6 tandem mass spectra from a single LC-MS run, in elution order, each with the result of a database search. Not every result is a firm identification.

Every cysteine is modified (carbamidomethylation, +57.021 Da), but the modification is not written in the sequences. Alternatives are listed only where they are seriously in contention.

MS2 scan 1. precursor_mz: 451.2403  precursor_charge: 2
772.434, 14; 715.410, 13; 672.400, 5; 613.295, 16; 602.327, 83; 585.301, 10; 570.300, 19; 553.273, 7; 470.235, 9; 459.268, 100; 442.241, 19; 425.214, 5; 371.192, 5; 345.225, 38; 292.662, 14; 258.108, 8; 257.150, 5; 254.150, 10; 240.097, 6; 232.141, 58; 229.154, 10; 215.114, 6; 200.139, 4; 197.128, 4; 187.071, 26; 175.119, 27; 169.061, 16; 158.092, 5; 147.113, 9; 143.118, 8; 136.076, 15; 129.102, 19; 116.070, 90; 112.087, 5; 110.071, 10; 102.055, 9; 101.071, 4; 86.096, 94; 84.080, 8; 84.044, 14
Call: EGLE[+14.0157]NLGR, fairly high, 90%
PTMs: methylation on E4
Elemental formula: C37H64N12O14
Theoretical neutral mass: 900.4665 Da
Error: -0.5 ppm
Backbone bonds with an ion: 7 of 7
Neutral mass: 900.466 Da
Marked peaks:
772.434, 14 "y7"; 715.410, 13 "y6"; 672.400, 5 "unknown"; 613.295, 16 "unknown"; 602.327, 83 "y5"; 585.301, 10 "y5-17"; 570.300, 19 "unknown"; 553.273, 7 "unknown"; 470.235, 9 "unknown"; 459.268, 100 "y4"; 442.241, 19 "unknown"; 425.214, 5 "unknown"; 371.192, 5 "int. LE[+14.0157]N"; 345.225, 38 "y3"; 292.662, 14 "y5-18^2+"; 258.108, 8 "int. E[+14.0157]N"; 257.150, 5 "int. LE[+14.0157]"; 254.150, 10 "unknown"; 240.097, 6 "int. E[+14.0157]N-18"; 232.141, 58 "y2"; 229.154, 10 "int. LE[+14.0157]-28"; 215.114, 6 "y2-17"; 200.139, 4 "unknown"; 197.128, 4 "unknown"; 187.071, 26 "b2"; 175.119, 27 "y1"; 169.061, 16 "b2-18"; 158.092, 5 "y1-17"; 147.113, 9 "unknown"; 143.118, 8 "unknown"; 136.076, 15 "unknown"; 129.102, 19 "unknown"; 116.070, 90 "unknown"; 112.087, 5 "immonium R-17"; 110.071, 10 "unknown"; 102.055, 9 "a1"; 101.071, 4 "unknown"; 86.096, 94 "immonium L/I"; 84.080, 8 "unknown"; 84.044, 14 "immonium E-18"

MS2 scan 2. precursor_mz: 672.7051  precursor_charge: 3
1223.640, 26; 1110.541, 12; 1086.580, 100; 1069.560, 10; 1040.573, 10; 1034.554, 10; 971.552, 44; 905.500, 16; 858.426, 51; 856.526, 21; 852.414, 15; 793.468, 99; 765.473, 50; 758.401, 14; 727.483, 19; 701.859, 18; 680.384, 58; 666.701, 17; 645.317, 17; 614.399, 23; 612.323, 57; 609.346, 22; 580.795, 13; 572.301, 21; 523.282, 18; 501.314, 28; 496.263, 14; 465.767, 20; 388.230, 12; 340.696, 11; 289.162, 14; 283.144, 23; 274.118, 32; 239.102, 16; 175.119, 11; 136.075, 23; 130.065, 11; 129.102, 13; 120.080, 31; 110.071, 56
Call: RPAGNIAIHN[+0.9840]DELILVGGR, high, 99%
PTMs: deamidation on N10
Elemental formula: C87H146N28O27
Theoretical neutral mass: 2015.0912 Da
Error: +1.1 ppm
Backbone bonds with an ion: 13 of 18
Neutral mass: 2015.093 Da
Marked peaks:
1223.640, 26 "y11"; 1110.541, 12 "unknown"; 1086.580, 100 "y10"; 1069.560, 10 "y10-17"; 1040.573, 10 "unknown"; 1034.554, 10 "unknown"; 971.552, 44 "y9"; 905.500, 16 "unknown"; 858.426, 51 "unknown"; 856.526, 21 "y8"; 852.414, 15 "unknown"; 793.468, 99 "b8"; 765.473, 50 "a8"; 758.401, 14 "b14^2+"; 727.483, 19 "y7"; 701.859, 18 "b13^2+"; 680.384, 58 "b7"; 666.701, 17 "precursor-18^3+"; 645.317, 17 "b12^2+"; 614.399, 23 "y6"; 612.323, 57 "y11^2+"; 609.346, 22 "b6"; 580.795, 13 "b11^2+"; 572.301, 21 "unknown"; 523.282, 18 "b10^2+"; 501.314, 28 "y5"; 496.263, 14 "b5"; 465.767, 20 "b9^2+"; 388.230, 12 "y4"; 340.696, 11 "b7^2+"; 289.162, 14 "y3"; 283.144, 23 "unknown"; 274.118, 32 "unknown"; 239.102, 16 "unknown"; 175.119, 11 "y1"; 136.075, 23 "unknown"; 130.065, 11 "unknown"; 129.102, 13 "unknown"; 120.080, 31 "unknown"; 110.071, 56 "immonium H"

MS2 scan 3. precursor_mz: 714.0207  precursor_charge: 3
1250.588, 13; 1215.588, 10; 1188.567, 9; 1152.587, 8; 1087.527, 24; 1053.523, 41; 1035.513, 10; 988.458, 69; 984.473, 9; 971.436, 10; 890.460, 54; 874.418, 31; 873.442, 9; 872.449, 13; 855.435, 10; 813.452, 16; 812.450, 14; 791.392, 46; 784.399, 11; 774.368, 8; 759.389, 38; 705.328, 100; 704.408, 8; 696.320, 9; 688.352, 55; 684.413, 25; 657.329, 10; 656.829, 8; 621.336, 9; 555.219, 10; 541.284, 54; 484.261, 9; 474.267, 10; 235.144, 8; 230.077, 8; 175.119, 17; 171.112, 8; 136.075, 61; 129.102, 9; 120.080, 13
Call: [+42.0106]-KLASYADVYVNDAFGTAHR, medium, 80%; alternatively another sequence or form, very low, 20%
Neutral mass: 2139.040 Da
Marked peaks:
1250.588, 13 "y11"; 1215.588, 10 "unknown"; 1188.567, 9 "unknown"; 1152.587, 8 "b10"; 1087.527, 24 "y10"; 1053.523, 41 "b9"; 1035.513, 10 "b9-18"; 988.458, 69 "y9"; 984.473, 9 "unknown"; 971.436, 10 "y9-17"; 890.460, 54 "b8"; 874.418, 31 "y8"; 873.442, 9 "b8-17"; 872.449, 13 "b8-18"; 855.435, 10 "unknown"; 813.452, 16 "unknown"; 812.450, 14 "unknown"; 791.392, 46 "b7"; 784.399, 11 "unknown"; 774.368, 8 "b7-17"; 759.389, 38 "y7"; 705.328, 100 "unknown"; 704.408, 8 "unknown"; 696.320, 9 "unknown"; 688.352, 55 "y6"; 684.413, 25 "unknown"; 657.329, 10 "unknown"; 656.829, 8 "unknown"; 621.336, 9 "unknown"; 555.219, 10 "unknown"; 541.284, 54 "y5"; 484.261, 9 "y4"; 474.267, 10 "unknown"; 235.144, 8 "unknown"; 230.077, 8 "int. ND"; 175.119, 17 "y1"; 171.112, 8 "b1"; 136.075, 61 "immonium Y"; 129.102, 9 "unknown"; 120.080, 13 "immonium F"

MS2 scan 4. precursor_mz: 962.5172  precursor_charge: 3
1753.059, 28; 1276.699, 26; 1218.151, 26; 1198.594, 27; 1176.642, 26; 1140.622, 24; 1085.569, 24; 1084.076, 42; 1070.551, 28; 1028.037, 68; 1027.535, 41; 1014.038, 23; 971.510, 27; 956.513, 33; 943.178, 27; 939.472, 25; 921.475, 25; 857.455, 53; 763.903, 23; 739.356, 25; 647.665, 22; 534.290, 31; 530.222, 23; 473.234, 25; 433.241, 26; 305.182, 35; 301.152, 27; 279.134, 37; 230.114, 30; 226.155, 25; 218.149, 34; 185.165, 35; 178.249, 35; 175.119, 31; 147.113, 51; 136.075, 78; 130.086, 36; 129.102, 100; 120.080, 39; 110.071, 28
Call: RPFIVEDERGN[+0.9840]VIEANTLIIATGASAK, low, 55%; alternatively another sequence or form, low, 45%
Neutral mass: 2884.530 Da
Marked peaks:
1753.059, 28 "unknown"; 1276.699, 26 "unknown"; 1218.151, 26 "b22-18^2+"; 1198.594, 27 "unknown"; 1176.642, 26 "b21^2+"; 1140.622, 24 "unknown"; 1085.569, 24 "unknown"; 1084.076, 42 "unknown"; 1070.551, 28 "unknown"; 1028.037, 68 "b18^2+"; 1027.535, 41 "unknown"; 1014.038, 23 "unknown"; 971.510, 27 "unknown"; 956.513, 33 "precursor-18^3+"; 943.178, 27 "unknown"; 939.472, 25 "unknown"; 921.475, 25 "unknown"; 857.455, 53 "b7"; 763.903, 23 "b13^2+"; 739.356, 25 "unknown"; 647.665, 22 "unknown"; 534.290, 31 "y6"; 530.222, 23 "int. EDER"; 473.234, 25 "unknown"; 433.241, 26 "y5"; 305.182, 35 "y3"; 301.152, 27 "int. ATGA"; 279.134, 37 "unknown"; 230.114, 30 "int. ATG"; 226.155, 25 "unknown"; 218.149, 34 "y2"; 185.165, 35 "unknown"; 178.249, 35 "unknown"; 175.119, 31 "unknown"; 147.113, 51 "y1"; 136.075, 78 "unknown"; 130.086, 36 "y1-17"; 129.102, 100 "y1-18"; 120.080, 39 "immonium F"; 110.071, 28 "unknown"

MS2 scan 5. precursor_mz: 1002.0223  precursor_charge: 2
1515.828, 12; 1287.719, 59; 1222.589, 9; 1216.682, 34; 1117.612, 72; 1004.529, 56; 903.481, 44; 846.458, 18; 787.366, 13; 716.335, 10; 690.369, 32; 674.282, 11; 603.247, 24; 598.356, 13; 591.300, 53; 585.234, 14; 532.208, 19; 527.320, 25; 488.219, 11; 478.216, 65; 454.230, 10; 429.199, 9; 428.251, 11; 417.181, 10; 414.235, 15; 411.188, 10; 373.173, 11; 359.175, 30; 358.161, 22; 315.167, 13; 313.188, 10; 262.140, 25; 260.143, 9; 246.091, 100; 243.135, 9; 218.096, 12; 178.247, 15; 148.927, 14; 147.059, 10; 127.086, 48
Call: [+43.0058]-AMLEDIAVLTGGVVISEDK, medium, 75%; alternatively another sequence or form, very low, 25%
Neutral mass: 2002.030 Da
Marked peaks:
1515.828, 12 "y15"; 1287.719, 59 "y13"; 1222.589, 9 "unknown"; 1216.682, 34 "y12"; 1117.612, 72 "y11"; 1004.529, 56 "y10"; 903.481, 44 "y9"; 846.458, 18 "y8"; 787.366, 13 "b7"; 716.335, 10 "b6"; 690.369, 32 "y6"; 674.282, 11 "unknown"; 603.247, 24 "b5"; 598.356, 13 "unknown"; 591.300, 53 "y5"; 585.234, 14 "b5-18"; 532.208, 19 "unknown"; 527.320, 25 "unknown"; 488.219, 11 "b4"; 478.216, 65 "y4"; 454.230, 10 "unknown"; 429.199, 9 "int. EDIA"; 428.251, 11 "unknown"; 417.181, 10 "unknown"; 414.235, 15 "unknown"; 411.188, 10 "unknown"; 373.173, 11 "y3-18"; 359.175, 30 "b3"; 358.161, 22 "int. LED"; 315.167, 13 "int. TGGV"; 313.188, 10 "int. GGVV"; 262.140, 25 "y2"; 260.143, 9 "unknown"; 246.091, 100 "b2"; 243.135, 9 "int. LE"; 218.096, 12 "a2"; 178.247, 15 "unknown"; 148.927, 14 "unknown"; 147.059, 10 "unknown"; 127.086, 48 "unknown"

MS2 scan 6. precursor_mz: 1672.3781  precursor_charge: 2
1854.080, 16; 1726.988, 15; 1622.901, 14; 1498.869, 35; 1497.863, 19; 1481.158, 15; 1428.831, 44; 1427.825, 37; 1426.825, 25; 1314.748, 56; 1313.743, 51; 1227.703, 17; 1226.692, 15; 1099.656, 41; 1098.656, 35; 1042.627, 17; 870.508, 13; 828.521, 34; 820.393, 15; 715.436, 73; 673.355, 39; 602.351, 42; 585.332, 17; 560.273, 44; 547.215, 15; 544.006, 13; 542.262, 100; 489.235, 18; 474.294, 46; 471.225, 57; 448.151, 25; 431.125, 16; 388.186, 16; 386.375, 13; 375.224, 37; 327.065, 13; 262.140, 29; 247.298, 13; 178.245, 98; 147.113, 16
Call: QYITAIMNGEVNGVQNLALSQGN[+0.9840]VILQVLDK, very low, 30%; alternatively QYITAIMNGEVN[+0.9840]GVQNLALSQGNVILQVLDK, very low, 20%; alternatively QYITAIMN[+0.9840]GEVNGVQNLALSQGNVILQVLDK, very low, 15%; alternatively Q[+0.9840]YITAIMNGEVNGVQNLALSQGNVILQVLDK, very low, 10%; alternatively another sequence or form, very low, 25%
Localization is not certain.
Neutral mass: 3342.742 Da
Marked peaks for the first candidate:
1854.080, 16 "unknown"; 1726.988, 15 "unknown"; 1622.901, 14 "unknown"; 1498.869, 35 "y14"; 1497.863, 19 "unknown"; 1481.158, 15 "unknown"; 1428.831, 44 "y13 13C"; 1427.825, 37 "y13"; 1426.825, 25 "unknown"; 1314.748, 56 "y12"; 1313.743, 51 "unknown"; 1227.703, 17 "y11"; 1226.692, 15 "unknown"; 1099.656, 41 "y10"; 1098.656, 35 "unknown"; 1042.627, 17 "y9"; 870.508, 13 "unknown"; 828.521, 34 "y7"; 820.393, 15 "unknown"; 715.436, 73 "y6"; 673.355, 39 "b6-17"; 602.351, 42 "y5"; 585.332, 17 "y5-17"; 560.273, 44 "b5-17"; 547.215, 15 "unknown"; 544.006, 13 "unknown"; 542.262, 100 "unknown"; 489.235, 18 "b4-17"; 474.294, 46 "y4"; 471.225, 57 "unknown"; 448.151, 25 "unknown"; 431.125, 16 "unknown"; 388.186, 16 "b3-17"; 386.375, 13 "unknown"; 375.224, 37 "y3"; 327.065, 13 "unknown"; 262.140, 29 "y2"; 247.298, 13 "unknown"; 178.245, 98 "unknown"; 147.113, 16 "y1"

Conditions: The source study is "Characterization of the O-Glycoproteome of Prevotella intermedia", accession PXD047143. Species sampled: Prevotella intermedia ATCC 25611 = DSM 20706. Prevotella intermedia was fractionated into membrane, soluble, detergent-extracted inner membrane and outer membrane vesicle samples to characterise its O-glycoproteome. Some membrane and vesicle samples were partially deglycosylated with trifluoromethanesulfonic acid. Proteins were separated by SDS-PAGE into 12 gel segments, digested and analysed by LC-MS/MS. Experimental condition: strain: ATCC 25611. The protease used was trypsin. Mass spectrometer: Orbitrap Fusion Lumos.